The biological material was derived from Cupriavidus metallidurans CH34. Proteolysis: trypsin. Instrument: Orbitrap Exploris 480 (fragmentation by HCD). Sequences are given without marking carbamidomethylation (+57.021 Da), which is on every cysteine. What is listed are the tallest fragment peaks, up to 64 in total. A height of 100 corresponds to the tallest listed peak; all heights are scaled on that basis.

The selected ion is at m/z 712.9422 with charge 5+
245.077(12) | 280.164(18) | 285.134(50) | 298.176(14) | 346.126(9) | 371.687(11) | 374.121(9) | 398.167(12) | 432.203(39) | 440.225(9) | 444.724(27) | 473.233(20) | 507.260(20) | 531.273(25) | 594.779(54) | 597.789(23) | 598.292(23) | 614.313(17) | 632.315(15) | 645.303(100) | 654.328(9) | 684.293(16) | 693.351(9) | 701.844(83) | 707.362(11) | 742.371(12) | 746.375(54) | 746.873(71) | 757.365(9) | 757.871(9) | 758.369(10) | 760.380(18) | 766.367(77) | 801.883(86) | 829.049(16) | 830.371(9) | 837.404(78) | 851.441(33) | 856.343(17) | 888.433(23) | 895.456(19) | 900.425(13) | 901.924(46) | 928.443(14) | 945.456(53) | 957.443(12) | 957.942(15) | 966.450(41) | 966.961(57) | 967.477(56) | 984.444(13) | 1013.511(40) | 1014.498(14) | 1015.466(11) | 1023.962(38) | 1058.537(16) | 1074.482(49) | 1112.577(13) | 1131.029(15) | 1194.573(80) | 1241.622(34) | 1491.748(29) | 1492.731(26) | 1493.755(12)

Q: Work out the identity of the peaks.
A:
594.779,y9++
645.303,y10++
701.844,y11++
766.367,y12++
801.883,y13++
837.404,y14++
901.924,y15++
966.450,y16++
1023.962,y17++
1074.482,y18++
1131.029,y19++
285.134,b2
432.203,b3
531.273,b4
632.315,b5
760.380,b6
888.433,b7
444.724,b7++
945.456,b8
473.233,b8++
1058.537,b9
707.362,b12++
757.365,y12-H2O++
957.443,y16-H2O++
957.942,y16-NH3++
614.313,b5-H2O
742.371,b6-H2O
371.687,b6-H2O++
928.443,b8-NH3
245.077,DE internal
346.126,TDE internal
374.121,DEE internal
757.871,y12-H2O++ iso1
758.369,y12-H2O++ iso2

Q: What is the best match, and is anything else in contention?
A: FHFVTQQGIQNLTDEEAAEITGQDREYHQR 99%
Apparently also in the isolation window: TTGSSPLPSIPLKGDYCWR [z=3] - y4 684.293, y6 856.343, y9 1194.573, y12 1491.748